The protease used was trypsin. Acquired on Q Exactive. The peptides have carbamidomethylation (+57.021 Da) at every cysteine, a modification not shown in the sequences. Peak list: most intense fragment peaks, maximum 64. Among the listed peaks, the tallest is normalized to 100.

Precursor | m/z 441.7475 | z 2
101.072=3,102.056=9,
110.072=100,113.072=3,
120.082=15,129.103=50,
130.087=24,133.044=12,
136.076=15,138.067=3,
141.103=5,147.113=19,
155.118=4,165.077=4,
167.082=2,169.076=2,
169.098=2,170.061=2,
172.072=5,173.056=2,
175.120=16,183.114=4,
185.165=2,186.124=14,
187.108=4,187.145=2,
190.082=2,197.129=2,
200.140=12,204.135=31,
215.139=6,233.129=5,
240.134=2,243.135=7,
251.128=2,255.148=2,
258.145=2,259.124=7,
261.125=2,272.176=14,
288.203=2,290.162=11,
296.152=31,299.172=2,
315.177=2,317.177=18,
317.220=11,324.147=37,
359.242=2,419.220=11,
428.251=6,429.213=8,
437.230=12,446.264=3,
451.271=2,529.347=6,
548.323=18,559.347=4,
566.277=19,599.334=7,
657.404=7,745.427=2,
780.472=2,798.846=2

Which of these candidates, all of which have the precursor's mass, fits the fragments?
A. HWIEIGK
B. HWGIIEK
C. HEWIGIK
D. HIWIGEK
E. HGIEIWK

A

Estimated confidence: 99%
Peak identities: 102.056 imm. E, 110.072 imm. H, 129.103 y1-H2O, 130.087 y1-NH3, 147.113 y1, 186.124 y2-H2O, 187.108 y2-NH3, 204.135 y2, 215.139 internal IE-CO, 243.135 internal IE, 296.152 a2, 317.220 y3, 324.147 b2, 419.220 b3-H2O, 428.251 y4-H2O, 429.213 internal WIE, 437.230 b3, 446.264 y4, 559.347 y5, 566.277 b4, 745.427 y6